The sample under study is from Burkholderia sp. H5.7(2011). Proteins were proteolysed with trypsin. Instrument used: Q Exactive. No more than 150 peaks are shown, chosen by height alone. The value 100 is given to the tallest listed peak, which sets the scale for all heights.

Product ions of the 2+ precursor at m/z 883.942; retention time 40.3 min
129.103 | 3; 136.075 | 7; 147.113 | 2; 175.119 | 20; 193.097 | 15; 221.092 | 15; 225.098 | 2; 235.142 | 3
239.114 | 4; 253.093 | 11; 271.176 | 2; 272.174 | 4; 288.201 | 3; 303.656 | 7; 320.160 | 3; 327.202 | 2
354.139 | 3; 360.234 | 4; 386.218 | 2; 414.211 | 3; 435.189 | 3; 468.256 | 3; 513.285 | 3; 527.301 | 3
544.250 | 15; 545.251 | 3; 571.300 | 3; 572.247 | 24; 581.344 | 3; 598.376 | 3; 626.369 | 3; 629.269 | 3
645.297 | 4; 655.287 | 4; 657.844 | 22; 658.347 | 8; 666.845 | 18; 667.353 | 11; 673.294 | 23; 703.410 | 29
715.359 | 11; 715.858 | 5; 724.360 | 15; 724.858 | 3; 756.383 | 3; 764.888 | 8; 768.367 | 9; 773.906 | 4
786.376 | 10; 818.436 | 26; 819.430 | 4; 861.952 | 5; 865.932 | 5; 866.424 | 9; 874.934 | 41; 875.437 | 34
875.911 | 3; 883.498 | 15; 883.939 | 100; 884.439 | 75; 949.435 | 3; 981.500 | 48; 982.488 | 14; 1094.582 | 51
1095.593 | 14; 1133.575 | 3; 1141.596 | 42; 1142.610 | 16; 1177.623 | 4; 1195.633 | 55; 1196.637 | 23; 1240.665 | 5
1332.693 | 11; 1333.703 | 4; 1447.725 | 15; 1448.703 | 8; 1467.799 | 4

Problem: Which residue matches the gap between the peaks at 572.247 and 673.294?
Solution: The gap equals 101.047 and corresponds to threonine (T), which has a residue mass of 101.048.

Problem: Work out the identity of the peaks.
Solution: 175.119 y1, 288.201 y2, 703.410 y6, 818.436 y7, 981.500 y8, 1094.582 y9, 1195.633 y10, 1332.693 y11, 666.845 y11^2+, 1447.725 y12, 724.360 y12^2+, 221.092 b2, 320.160 b3, 435.189 b4, 572.247 b5, 673.294 b6, 786.376 b7, 949.435 b8, 271.176 y2-17, 1177.623 y10-18, 657.844 y11-18^2+, 715.359 y12-18^2+, 764.888 y13-18^2+, 655.287 b6-18, 768.367 b7-18, 193.097 a2, 544.250 a5, 645.297 a6, 874.934 p-18^2+, 883.939 p^2+, 225.098 internal DH-28, 239.114 internal HT, 253.093 internal DH, 354.139 internal DHT, 136.075 Y immonium, 545.251 a5 M+1, 658.347 y11-18^2+ M+1, 667.353 y11^2+ M+1, 715.858 y12-18^2+ M+1, 724.858 y12^2+ M+1, 875.437 p-18^2+ M+1, 884.439 p^2+ M+1, 1095.593 y9 M+1, 1196.637 y10 M+1, 1333.703 y11 M+1

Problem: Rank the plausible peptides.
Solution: GYVDHTLYDTNSILR, high, 99%